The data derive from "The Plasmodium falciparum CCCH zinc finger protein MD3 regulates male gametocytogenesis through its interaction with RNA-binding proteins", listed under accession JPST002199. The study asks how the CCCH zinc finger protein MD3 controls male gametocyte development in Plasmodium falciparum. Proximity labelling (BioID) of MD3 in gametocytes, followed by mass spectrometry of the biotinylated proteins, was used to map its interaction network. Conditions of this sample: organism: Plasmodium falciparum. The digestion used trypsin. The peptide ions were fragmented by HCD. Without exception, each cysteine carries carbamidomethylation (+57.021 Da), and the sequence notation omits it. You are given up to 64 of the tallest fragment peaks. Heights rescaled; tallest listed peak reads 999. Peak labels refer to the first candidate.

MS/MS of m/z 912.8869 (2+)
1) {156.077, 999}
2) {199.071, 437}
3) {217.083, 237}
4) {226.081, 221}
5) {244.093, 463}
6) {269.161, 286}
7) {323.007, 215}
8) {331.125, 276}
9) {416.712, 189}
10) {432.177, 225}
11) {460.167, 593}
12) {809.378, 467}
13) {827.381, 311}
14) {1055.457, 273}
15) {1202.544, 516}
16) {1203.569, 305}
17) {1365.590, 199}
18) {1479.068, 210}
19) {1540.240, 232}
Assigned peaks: y1+ = 156.08 | b2-H2O+ = 199.07 | b2+ = 217.08 | NE-H2O internal = 226.08 | NE internal = 244.09 | y2+ = 269.16 | b3+ = 331.13 | b4+ = 460.17 | y7-H2O+ = 809.38 | y7+ = 827.38 | y10+ = 1202.54
Peptide: DTNEYFNNTDENVLH
Est. probability: 99%
Elemental formula: C77H109N21O31; Calculated mass: 1823.7598 Da; Mass error: -0.3 ppm; Bond coverage: 7 of 14; Termini: one end was not made by the enzyme; Order not shown by the fragments: D1-T2, F6-N8, T9-V13